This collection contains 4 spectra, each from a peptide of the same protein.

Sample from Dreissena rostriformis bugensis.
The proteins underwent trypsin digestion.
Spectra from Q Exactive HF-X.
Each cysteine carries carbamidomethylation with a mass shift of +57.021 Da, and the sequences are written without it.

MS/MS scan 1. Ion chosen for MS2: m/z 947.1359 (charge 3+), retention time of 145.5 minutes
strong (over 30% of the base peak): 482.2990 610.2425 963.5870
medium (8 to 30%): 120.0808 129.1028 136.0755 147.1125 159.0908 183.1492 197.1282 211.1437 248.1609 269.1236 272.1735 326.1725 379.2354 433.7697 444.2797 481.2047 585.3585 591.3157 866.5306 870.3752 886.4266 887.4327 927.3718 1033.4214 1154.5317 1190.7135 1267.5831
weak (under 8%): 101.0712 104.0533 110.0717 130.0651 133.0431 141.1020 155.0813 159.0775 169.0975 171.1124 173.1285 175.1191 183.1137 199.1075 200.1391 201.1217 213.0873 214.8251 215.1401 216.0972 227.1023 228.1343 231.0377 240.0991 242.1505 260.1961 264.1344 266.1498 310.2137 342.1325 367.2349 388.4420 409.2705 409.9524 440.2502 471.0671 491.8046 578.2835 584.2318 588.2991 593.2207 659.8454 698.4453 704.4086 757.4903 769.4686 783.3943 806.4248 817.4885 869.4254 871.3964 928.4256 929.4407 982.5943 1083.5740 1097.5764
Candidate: PGNPDEPYYCSQQINIPPALPDILK
ID confidence: 0.99
Peak assignments: imm(Q) at 101.0712, y1-H2O at 129.1028, imm(C(cam)) at 133.0431, imm(Y) at 136.0755, internal PA-CO at 141.1020, y1 at 147.1125, b2 at 155.0813, internal PA at 169.0975, internal IP-CO at 183.1492, internal EP-CO at 199.1075, internal IN-CO at 200.1391, internal IP at 211.1437, internal PD at 213.0873, internal SQ at 216.0972, internal EP at 227.1023, internal IN at 228.1343, internal QI at 242.1505, y2 at 260.1961, internal PPA at 266.1498, b3 at 269.1236, internal LPD at 326.1725, internal IPPA at 379.2354, y8^2 at 433.7697, b5 at 481.2047, y9^2 at 482.2990, y5 at 585.3585, internal PPALPD at 591.3157, b6-NH3 at 593.2207, b6 at 610.2425, y6 at 698.4453, y8 at 866.5306, y9 at 963.5870, b9 at 1033.4214, y11 at 1190.7135

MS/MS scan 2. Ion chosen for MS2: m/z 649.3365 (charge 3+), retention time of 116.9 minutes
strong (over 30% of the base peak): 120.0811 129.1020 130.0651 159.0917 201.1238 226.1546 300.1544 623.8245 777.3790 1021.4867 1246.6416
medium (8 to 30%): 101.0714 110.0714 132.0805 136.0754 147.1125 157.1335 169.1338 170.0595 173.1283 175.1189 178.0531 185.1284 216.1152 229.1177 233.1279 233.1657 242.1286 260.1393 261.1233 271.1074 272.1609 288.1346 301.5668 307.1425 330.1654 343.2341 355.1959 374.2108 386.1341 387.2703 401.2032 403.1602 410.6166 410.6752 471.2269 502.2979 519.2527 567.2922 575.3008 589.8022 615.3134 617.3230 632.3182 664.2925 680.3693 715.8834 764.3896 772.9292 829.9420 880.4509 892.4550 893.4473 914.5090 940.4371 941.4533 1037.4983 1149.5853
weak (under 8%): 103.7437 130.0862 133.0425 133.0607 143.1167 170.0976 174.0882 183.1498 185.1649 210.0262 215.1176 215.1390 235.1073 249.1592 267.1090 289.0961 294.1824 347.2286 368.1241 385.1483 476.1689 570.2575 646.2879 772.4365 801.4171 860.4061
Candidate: WTDIALPKEQFDDLVR
ID confidence: 0.99
Peak assignments: imm(Q) at 101.0714, imm(F) at 120.0811, imm(W) at 159.0917, y1 at 175.1189, a2 at 260.1393, b2 at 288.1346, internal DIA at 300.1544, internal TDI at 330.1654, internal PKE at 355.1959, b3-H2O at 385.1483, y3 at 387.2703, internal TDIA at 401.2032, b3 at 403.1602, y4 at 502.2979, y9^2 at 575.3008, y10-NH3^2 at 615.3134, y5 at 617.3230, y10^2 at 623.8245, y11^2 at 680.3693, y12^2 at 715.8834, y6 at 764.3896, y13^2 at 772.4365, y14^2 at 829.9420, y15^2 at 880.4509, y7 at 892.4550, y8 at 1021.4867, y9 at 1149.5853, y10 at 1246.6416

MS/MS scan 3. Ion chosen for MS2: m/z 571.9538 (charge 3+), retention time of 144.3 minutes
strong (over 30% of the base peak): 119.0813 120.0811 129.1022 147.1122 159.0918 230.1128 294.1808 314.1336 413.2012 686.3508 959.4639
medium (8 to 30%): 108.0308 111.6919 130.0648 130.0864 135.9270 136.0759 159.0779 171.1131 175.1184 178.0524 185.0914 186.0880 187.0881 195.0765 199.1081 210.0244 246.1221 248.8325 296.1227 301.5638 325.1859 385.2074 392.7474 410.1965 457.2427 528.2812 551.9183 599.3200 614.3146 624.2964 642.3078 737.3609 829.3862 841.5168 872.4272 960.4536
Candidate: TQPTDVLSWSAAYFK
ID confidence: 0.99
Peak assignments: imm(F) at 120.0811, y1-H2O at 129.1022, y1-NH3 at 130.0864, imm(Y) at 136.0759, y1 at 147.1122, internal SA at 159.0779, imm(W) at 159.0918, internal PT-CO at 171.1131, internal PT at 199.1081, b2 at 230.1128, y2 at 294.1808, internal PTD-H2O at 296.1227, internal PTD at 314.1336, internal PTDV at 413.2012, y3 at 457.2427, y4 at 528.2812, y5 at 599.3200, a6 at 614.3146, b6-H2O at 624.2964, b6 at 642.3078, y6 at 686.3508, y7 at 872.4272, y8 at 959.4639

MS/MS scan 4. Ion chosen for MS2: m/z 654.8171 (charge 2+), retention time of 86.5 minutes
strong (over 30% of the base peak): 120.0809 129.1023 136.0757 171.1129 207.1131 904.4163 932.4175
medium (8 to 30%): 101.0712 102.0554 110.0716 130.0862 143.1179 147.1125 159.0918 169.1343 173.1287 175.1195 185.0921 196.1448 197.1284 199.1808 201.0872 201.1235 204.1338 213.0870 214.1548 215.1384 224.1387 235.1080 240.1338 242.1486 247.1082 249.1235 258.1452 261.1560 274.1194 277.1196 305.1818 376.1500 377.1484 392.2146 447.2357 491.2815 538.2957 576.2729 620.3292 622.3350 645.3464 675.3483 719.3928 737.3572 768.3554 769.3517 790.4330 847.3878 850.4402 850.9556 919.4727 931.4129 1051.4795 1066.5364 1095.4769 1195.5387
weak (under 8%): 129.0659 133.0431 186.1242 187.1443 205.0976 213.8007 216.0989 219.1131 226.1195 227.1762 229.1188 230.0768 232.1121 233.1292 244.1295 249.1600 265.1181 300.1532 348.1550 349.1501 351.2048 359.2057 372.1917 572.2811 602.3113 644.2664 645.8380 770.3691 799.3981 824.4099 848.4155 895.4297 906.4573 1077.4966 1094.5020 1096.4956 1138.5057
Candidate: IGSFGGDVEWNK
ID confidence: 0.99
Peak assignments: imm(E) at 102.0554, imm(F) at 120.0809, y1-H2O at 129.1023, y1-NH3 at 130.0862, a2 at 143.1179, y1 at 147.1125, imm(W) at 159.0918, b2 at 171.1129, internal GGD at 230.0768, b3-H2O at 240.1338, y2-NH3 at 244.1295, b3 at 258.1452, y2 at 261.1560, internal GSFG at 349.1501, internal FGGD at 377.1484, y3 at 447.2357, y4 at 576.2729, y5 at 675.3483, y7 at 847.3878, y8 at 904.4163, y9 at 1051.4795, y10 at 1138.5057, y11 at 1195.5387

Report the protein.
Ropporin-1-like protein (DPMN_000666, A0A9D4MIF9, Dreissena polymorpha).

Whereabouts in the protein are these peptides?
PGNPDEPYYCSQQINIPPALPDILK (2-26), TQPTDVLSWSAAYFK (35-49), WTDIALPKEQFDDLVR (103-118), IGSFGGDVEWNK (119-130).

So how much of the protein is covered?
The protein has 223 residues and they cover 68 of them (30%).